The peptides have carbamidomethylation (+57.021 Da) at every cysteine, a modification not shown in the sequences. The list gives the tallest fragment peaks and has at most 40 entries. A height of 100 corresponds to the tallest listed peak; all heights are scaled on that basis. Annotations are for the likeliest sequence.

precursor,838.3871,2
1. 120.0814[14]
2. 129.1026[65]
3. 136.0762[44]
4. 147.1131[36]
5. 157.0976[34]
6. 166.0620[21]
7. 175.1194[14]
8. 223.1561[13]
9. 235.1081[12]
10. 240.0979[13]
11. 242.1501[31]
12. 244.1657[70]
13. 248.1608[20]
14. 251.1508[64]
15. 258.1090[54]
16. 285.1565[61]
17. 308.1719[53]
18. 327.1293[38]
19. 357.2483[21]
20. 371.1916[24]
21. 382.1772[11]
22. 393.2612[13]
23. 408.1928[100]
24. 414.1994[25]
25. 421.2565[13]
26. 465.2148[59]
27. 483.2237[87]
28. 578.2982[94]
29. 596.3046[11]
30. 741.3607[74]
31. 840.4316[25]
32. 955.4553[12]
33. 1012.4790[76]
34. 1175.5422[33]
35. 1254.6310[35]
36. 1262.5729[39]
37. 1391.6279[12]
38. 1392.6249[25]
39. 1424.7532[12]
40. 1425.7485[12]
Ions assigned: a(1) 129.1026 | immonium Y 136.0762 | y(1) 147.1131 | b(1) 157.0976 | internal QE-H2O 240.0979 | y(2) 248.1608 | internal QE 258.1090 | b(2) 285.1565 | y(3) 408.1928 | b(3) 414.1994 | b(4)-H2O 483.2237 | y(5) 578.2982 | y(6) 741.3607 | y(7) 840.4316 | y(8) 955.4553 | y(9) 1012.4790 | y(10) 1175.5422 | y(11) 1262.5729 | y(12) 1391.6279
Peptide call: [+43.0058]-IQESYGDVYGICTK (confidence 99%)
Mods: carbamylation on the N-terminus
Calculated monoisotopic mass: 1674.7559 Da
From protein: Plasma membrane calcium-transporting ATPase 1 (ATP2B1, P20020)
Species: Homo sapiens
Precursor neutral mass: 1674.760 Da
Order not fixed by the main ion series: G10-I11

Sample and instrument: Sample: Homo sapiens. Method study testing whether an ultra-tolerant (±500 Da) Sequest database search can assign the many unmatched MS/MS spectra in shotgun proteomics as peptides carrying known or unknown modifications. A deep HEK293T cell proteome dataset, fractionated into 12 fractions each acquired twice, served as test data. Digestion: trypsin. Fragmentation technique: HCD.